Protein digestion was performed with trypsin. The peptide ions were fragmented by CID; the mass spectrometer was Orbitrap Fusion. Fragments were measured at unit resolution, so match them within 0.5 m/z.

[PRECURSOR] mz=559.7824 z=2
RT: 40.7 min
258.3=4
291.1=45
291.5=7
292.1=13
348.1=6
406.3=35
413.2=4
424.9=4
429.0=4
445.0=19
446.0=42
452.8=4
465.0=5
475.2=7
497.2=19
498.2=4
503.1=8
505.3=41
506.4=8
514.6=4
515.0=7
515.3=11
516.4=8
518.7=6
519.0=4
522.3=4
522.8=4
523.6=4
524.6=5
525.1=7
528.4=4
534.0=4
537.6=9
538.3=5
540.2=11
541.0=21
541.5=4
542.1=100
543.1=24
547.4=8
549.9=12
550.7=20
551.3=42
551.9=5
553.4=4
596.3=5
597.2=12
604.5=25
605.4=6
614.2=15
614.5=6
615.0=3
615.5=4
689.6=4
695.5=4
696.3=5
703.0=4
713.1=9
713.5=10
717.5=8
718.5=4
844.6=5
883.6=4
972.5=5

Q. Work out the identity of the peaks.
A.
406.3 → y3 +MQK
505.3 → y4 +V
604.5 → y5 +V
717.5 → y6 +L
515.3 → b5
614.2 → b6 +V
713.5 → b7 +V
844.6 → b8 +M
972.5 → b9 +Q
497.2 → b5-H2O
596.3 → b6-H2O
597.2 → b6-NH3
695.5 → b7-H2O
696.3 → b7-NH3
550.7 → precursor-H2O²⁺
506.4 → y4+i
605.4 → y5+i
718.5 → y6+i

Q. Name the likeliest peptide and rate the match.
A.
- DGNDLVVMQK [confident, 99%]